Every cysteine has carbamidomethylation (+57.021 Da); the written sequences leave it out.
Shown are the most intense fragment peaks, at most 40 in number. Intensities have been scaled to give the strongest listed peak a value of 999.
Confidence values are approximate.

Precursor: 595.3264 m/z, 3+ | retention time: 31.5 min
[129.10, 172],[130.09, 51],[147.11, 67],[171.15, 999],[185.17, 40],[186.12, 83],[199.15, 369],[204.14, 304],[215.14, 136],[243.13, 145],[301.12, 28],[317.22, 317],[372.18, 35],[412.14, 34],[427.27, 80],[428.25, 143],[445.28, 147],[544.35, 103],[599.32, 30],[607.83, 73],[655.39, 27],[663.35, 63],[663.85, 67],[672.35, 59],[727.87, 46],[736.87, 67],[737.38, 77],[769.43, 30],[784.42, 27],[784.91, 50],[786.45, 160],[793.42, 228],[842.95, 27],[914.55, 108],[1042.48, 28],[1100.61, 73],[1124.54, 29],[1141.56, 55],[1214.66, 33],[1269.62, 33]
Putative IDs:
1) VVLEENGEKNQVQLGK, probability 0.99
Mods: none
Chemical formula: C76H130N22O27
Monoisotopic mass: 1782.9476 Da
Precursor mass error: +5.5 ppm
Intensity explained: 95%
Protein: Spindle assembly abnormal protein 6 homolog (SASS6, Q6UVJ0)
Taxon: Homo sapiens
Precursor neutral mass: 1782.957 Da
What each peak is: 129.10: y1-H2O; 130.09: y1-NH3; 147.11: y1; 171.15: a2; 186.12: y2-H2O; 199.15: b2; 204.14: y2; 215.14: int. LE-CO; 243.13: int. LE; 301.12: int. ENG; 317.22: y3; 372.18: int. LEE; 427.27: y4-H2O; 428.25: y4-NH3; 445.28: y4; 544.35: y5; 599.32: y11-NH3^2+; 607.83: y11^2+; 663.35: y12-H2O^2+; 663.85: y12-H2O^2+ iso1; 672.35: y12^2+; 727.87: y13-H2O^2+; 736.87: y13^2+; 737.38: y13^2+ iso1; 769.43: y7-NH3; 784.42: y14-H2O^2+; 784.91: y14-NH3^2+; 786.45: y7; 793.42: y14^2+; 842.95: y15^2+; 914.55: y8; 1100.61: y10; 1214.66: y11

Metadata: In terms of species, the sample is from Homo sapiens. The sample was digested using trypsin. Dissociation method: HCD.